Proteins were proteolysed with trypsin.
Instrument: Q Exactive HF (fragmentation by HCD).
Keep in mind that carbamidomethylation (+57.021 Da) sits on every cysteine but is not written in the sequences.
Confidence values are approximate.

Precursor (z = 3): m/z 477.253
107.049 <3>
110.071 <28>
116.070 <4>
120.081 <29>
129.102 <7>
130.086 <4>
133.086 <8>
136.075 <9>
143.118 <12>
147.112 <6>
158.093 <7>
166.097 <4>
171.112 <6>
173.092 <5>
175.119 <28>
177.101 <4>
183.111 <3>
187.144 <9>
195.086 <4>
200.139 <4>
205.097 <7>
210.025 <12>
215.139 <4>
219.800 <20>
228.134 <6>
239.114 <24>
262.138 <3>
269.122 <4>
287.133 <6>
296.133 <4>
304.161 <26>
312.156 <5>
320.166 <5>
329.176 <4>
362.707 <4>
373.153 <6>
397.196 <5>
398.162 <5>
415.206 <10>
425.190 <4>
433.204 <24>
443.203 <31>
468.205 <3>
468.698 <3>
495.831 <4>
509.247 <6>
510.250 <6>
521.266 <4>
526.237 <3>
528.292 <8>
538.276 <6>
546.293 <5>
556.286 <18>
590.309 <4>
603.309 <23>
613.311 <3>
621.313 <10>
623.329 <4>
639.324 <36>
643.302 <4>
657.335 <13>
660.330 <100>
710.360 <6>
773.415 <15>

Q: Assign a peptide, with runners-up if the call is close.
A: HTGFLTIGGIEER (99%)

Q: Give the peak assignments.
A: {"110.071": "H immonium", "120.081": "F immonium", "143.118": "int(IG-CO)", "158.093": "y1-NH3", "171.112": "int(IG)", "175.119": "y1", "177.101": "int(GF-CO)", "187.144": "int(LT-CO)", "205.097": "int(GF)", "215.139": "int(LT)", "228.134": "int(IGG)", "239.114": "b2", "287.133": "y2-NH3", "296.133": "b3", "304.161": "y2", "320.166": "b6-H2O++", "415.206": "a4", "425.190": "b4-H2O", "433.204": "y3", "443.203": "b4", "528.292": "a5", "538.276": "b5-H2O", "546.293": "y4", "556.286": "b5", "603.309": "y5", "639.324": "b6-H2O", "643.302": "y6-NH3", "657.335": "b6", "660.330": "y6", "773.415": "y7"}